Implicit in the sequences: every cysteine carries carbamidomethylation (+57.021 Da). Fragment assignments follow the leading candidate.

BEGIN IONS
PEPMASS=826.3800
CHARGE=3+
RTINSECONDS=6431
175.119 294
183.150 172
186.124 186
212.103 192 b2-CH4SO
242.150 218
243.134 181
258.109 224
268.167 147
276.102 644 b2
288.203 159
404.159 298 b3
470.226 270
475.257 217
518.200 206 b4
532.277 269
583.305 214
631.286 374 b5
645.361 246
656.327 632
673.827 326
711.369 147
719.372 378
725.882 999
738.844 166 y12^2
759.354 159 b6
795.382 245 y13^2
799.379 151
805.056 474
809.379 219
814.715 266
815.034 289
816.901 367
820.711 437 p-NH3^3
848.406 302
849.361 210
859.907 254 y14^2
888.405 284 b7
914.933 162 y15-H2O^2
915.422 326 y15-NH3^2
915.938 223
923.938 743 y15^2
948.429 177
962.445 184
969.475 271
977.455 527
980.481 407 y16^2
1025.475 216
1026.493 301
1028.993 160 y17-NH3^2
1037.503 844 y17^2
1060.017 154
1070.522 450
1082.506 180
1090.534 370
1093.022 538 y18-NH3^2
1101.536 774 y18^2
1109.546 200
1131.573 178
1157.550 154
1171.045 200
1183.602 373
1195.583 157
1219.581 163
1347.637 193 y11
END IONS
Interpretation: M[+15.9949]QQNIQELEEQLEEEESARQ [strong]
Theoretical neutral mass: 2476.1024 Da
Precursor mass error: +6.4 ppm
Bond coverage: 8 of 19
Protein's organism: Homo sapiens
Measured neutral mass: 2476.118 Da

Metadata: The sample comes from Homo sapiens. Sample conditions: material: glioblastoma cell line cells. For these spectra the fragmentation method was HCD.